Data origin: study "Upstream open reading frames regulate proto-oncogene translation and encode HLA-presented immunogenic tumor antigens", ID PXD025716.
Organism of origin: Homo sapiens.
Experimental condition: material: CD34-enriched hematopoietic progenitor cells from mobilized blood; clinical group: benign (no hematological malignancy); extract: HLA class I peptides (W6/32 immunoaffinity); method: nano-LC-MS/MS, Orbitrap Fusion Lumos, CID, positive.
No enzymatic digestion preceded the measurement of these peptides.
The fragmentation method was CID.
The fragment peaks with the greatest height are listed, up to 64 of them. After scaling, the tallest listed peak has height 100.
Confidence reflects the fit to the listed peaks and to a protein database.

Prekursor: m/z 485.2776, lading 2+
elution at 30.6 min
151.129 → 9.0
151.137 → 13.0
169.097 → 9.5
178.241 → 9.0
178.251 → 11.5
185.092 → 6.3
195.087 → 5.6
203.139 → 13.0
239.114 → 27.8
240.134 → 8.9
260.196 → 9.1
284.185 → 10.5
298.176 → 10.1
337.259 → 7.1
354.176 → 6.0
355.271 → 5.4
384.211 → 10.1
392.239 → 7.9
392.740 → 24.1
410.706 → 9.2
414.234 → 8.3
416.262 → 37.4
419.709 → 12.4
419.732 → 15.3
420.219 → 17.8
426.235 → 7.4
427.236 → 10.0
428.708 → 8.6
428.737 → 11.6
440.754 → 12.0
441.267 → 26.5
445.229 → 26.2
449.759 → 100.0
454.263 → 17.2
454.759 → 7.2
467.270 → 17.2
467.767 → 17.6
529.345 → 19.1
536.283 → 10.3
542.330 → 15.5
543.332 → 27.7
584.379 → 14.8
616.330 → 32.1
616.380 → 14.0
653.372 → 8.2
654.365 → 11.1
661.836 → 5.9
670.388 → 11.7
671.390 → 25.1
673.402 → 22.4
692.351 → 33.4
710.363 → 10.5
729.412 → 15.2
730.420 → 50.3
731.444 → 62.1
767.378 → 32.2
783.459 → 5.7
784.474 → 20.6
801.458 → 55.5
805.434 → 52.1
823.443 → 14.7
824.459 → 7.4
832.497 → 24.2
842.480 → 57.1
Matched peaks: 449.759: y10 2+, 801.458: y9, 730.420: y8, 416.262: y4, 673.402: y7, 529.345: y5, 419.732: b10 2+, 616.380: y6, 203.139: y2, 440.754: y10-H2O 2+, 536.283: b7-H2O, 384.211: b9 2+, 169.097: b2, 240.134: b3, 354.176: b5
Peptide call: APAGGSLGRAL (confidence 99%)
Modified residues: none
Monoisotopic mass: 968.5403 Da
Mass error: +0.3 ppm
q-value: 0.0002
From protein: Large subunit GTPase 1 homolog (LSG1, Q9H089)
Position in protein: 6-16
Precursor neutral mass: 968.541 Da
Order taken from the database: G8-R9
Looks chimeric with: HTFGGPLLK [z=2] - 239.114: b2, 260.196: y2, 584.379: y6, 710.363: b7, 731.444: y7, 823.443: b8, 832.497: y8